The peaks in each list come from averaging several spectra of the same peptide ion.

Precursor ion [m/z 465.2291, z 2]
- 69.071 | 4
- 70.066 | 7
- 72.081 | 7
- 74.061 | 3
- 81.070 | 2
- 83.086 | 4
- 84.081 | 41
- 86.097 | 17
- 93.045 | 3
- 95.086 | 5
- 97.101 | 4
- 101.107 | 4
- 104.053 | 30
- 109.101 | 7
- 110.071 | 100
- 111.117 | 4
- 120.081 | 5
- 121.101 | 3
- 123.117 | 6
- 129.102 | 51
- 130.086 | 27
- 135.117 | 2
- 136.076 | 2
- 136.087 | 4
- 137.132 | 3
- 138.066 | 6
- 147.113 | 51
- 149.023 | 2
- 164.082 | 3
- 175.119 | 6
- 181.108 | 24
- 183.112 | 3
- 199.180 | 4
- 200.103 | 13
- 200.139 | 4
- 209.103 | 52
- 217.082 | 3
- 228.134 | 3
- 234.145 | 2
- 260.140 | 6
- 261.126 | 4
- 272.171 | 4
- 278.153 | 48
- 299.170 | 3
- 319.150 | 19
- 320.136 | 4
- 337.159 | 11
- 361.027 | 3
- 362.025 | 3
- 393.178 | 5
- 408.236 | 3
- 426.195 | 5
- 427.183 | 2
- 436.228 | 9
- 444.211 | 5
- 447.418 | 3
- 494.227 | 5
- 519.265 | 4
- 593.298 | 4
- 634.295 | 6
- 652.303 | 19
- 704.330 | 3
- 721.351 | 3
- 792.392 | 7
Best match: HAQVTDMK (confident, 99%)
Elemental formula: C38H64N12O13S | Share of listed intensity explained: 82% | Bond coverage: 7 of 7 | Protein: Myosin-9 (Myh9, Q8VDD5) | Position in protein: 1363-1370 | Order not shown by the fragments: none
Fragment annotation: 110.071 (imm H), 209.103 (b2), 129.102 (y1-H2O), 147.113 (y1), 278.153 (y2), 84.081 (imm K-NH3), 104.053 (imm M), 130.086 (y1-NH3), 181.108 (a2), 652.303 (b6), 319.150 (b3-H2O), 200.103 (int(AQ)), 337.159 (b3), 436.228 (b4), 72.081 (imm V), 792.392 (y7), 260.140 (b5-H2O^2), 634.295 (b6-H2O), 494.227 (y4), 393.178 (y3), 444.211 (int(QVTD)), 593.298 (y5), 261.126 (y2-NH3), 519.265 (b5-H2O), 101.107 (imm K), 320.136 (b3-NH3), 200.139 (int(QV-CO)), 299.170 (int(AQV)), 217.082 (int(TD)), 704.330 (y6-NH3), 721.351 (y6), 74.061 (imm T), 228.134 (int(QV)), 408.236 (a4)

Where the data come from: The sample analysed here came from Mus musculus. Frag. method: HCD.